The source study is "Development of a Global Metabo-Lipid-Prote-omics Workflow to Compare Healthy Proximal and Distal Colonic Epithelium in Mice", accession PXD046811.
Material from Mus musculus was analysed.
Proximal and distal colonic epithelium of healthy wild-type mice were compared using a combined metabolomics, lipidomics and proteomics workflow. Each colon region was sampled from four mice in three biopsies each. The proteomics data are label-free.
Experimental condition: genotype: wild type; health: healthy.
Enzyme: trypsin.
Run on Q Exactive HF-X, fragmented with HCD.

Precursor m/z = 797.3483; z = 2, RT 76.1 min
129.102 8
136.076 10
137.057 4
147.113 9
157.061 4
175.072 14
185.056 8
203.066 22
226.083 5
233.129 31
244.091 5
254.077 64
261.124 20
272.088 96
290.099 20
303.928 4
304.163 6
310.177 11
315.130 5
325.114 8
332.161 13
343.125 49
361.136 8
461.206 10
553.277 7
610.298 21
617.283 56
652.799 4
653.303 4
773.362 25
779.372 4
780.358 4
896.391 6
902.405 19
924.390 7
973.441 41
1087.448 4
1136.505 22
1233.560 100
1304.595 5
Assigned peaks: y10+ 1233.560 | b3-H2O+ 272.088 | y10++ 617.283 | b4-H2O+ 343.125 | y8+ 973.441 | internal PY-CO 233.129 | y6+ 773.362 | b2+ 203.066 | y9+ 1136.505 | y5+ 610.298 | b3+ 290.099 | internal PY 261.124 | y7+ 902.405 | a2+ 175.072 | internal APY 332.161 | y2+ 310.177 | imm Y 136.076 | internal PYAE 461.206 | y1+ 147.113 | b2-H2O+ 185.056 | y1-H2O+ 129.102 | b4+ 361.136 | y4+ 553.277 | y11+ 1304.595 | y11++ 13C 653.303 | y11++ 652.799
Best candidate: DSSAPYAEYGGWYK
Match confidence: 0.99
Molecular formula: C74H96N16O24; Calculated mass: 1592.6783 Da; Mass error: +2.3 ppm; Share of listed intensity explained: 83%